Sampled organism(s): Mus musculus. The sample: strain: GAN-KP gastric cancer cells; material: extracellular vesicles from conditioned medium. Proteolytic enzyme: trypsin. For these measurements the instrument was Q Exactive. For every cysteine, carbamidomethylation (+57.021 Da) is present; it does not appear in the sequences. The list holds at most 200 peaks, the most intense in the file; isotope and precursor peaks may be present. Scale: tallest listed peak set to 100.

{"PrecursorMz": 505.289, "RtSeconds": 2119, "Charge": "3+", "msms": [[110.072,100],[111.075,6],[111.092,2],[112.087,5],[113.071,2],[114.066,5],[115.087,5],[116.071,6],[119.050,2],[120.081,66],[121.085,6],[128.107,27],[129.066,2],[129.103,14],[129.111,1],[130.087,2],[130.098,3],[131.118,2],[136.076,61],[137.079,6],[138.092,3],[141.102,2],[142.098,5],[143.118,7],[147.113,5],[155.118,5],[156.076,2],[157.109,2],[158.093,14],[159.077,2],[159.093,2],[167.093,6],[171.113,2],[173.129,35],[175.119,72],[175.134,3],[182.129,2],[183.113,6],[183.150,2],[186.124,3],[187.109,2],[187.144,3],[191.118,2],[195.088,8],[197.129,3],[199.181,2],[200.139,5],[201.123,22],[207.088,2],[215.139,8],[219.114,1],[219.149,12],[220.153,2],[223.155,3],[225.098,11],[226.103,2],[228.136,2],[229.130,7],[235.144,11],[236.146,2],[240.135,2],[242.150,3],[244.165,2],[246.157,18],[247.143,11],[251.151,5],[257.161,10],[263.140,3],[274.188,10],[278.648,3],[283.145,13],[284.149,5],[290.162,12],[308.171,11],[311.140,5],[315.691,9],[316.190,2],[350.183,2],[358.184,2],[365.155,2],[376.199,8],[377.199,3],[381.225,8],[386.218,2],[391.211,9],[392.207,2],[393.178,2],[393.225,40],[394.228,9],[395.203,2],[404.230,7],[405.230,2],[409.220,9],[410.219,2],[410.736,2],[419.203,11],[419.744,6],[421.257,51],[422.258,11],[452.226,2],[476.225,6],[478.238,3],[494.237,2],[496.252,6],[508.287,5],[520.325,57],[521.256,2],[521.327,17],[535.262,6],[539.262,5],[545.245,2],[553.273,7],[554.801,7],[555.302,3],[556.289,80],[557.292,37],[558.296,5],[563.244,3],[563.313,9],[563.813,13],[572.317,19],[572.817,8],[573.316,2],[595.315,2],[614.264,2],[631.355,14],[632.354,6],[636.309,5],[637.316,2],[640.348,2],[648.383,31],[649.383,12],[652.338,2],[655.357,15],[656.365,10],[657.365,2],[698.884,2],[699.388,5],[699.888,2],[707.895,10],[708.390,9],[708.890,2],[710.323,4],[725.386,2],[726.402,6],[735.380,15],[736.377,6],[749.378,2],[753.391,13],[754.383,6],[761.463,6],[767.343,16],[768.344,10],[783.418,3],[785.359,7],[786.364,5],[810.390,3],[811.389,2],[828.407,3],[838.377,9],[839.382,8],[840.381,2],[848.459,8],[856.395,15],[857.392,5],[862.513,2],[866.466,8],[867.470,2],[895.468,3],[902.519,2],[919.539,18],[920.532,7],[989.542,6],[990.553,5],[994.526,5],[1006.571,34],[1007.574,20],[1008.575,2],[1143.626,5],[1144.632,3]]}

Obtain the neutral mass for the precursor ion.
Evaluating 3 × (m/z − 1.00728) gives 1512.845 Da.

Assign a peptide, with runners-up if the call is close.
VTGLHSGTLQVFVR [high]

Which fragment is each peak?
110.07 imm(H), 175.12 y1, 120.08 imm(F), 520.33 y4, 421.26 y3, 173.13 a2, 1006.57 y9, 648.38 y5, 201.12 b2, 1007.57 y9+i, 572.32 y10²⁺, 919.54 y8, 521.33 y4+i, 735.38 b8-H2O, 631.36 y5-NH3, 158.09 y1-NH3, 753.39 b8, 649.38 y5+i, 219.15 int. VF-CO, 225.10 int. HS, 422.26 y3+i, 308.17 int. GLH, 247.14 int. VF, 274.19 y2, 257.16 y2-NH3, 707.90 y13²⁺, 409.22 int. TGLH, 563.31 y10-H2O²⁺, 572.82 y10²⁺+i, 866.47 b9, 848.46 b9-H2O, 215.14 int. TL, 143.12 int. GL-CO, 404.23 y3-NH3, 183.11 b2-H2O, 121.09 imm(F)+i, 736.38 b8-H2O+i, 989.54 y9-NH3, 761.46 y6, 111.08 imm(H)+i, 632.35 y5-NH3+i, 990.55 y9-NH3+i, 251.15 int. LH, 994.53 b10, 112.09 imm(R-NH3), 1143.63 y10, 200.14 int. QV-CO, 508.29 b5, 699.39 y13-NH3²⁺, 187.14 int. TL-CO, 1144.63 y10+i, 197.13 int. TL-H2O, 242.15 int. LQ, 223.16 int. LH-CO, 595.32 b6, 395.20 int. GLHS, 240.14 b3-H2O, 1008.58 y9+2i, 159.08 int. TG, 862.51 y7, 867.47 b9+i, 902.52 y8-NH3, 573.32 y10²⁺+2i, 652.34 b7, 171.11 int. GL, 228.14 int. QV, 207.09 int. HS-H2O, 698.88 y13-H2O²⁺, 699.89 y13-NH3²⁺+i, 405.23 y3-NH3+i, 157.11 y1-H2O, 220.15 int. VF-CO+i, 226.10 int. HS+i

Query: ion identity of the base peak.
The ion imm(H) gives the peak at m/z 110.072; it corresponds to the immonium ion of histidine.